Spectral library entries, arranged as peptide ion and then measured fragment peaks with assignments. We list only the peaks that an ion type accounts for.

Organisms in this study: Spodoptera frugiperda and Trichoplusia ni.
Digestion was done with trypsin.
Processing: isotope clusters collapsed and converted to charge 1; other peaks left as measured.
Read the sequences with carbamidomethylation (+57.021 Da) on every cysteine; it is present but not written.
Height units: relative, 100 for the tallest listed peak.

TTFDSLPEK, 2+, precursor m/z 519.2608
120.081 14 Imm-F
129.103 3 y1-H2O
130.087 24 y1-NH3
147.113 7 y1
175.108 40 a2
185.093 7 b2-H2O
199.108 2 internal PE-CO
203.103 24 b2
221.129 10 internal TF-CO
227.103 9 internal PE
231.114 1 internal TF-H2O
235.108 3 internal FD-CO
249.124 2 internal TF
258.145 2 y2-H2O
263.103 5 internal FD
276.156 3 y2
332.124 3 internal FDS-H2O
332.162 3 b3-H2O
350.135 6 internal FDS
355.198 5 y3-H2O
364.151 2 internal TFD
373.209 84 y3
463.218 1 internal FDSL
486.294 6 y4
573.326 23 y5
670.342 2 y6-H2O
671.321 1 y6-NH3
688.352 45 y6
817.410 2 y7-H2O
835.421 100 y7
918.467 2 y8-H2O
936.470 12 y8
Assignment confidence: 0.99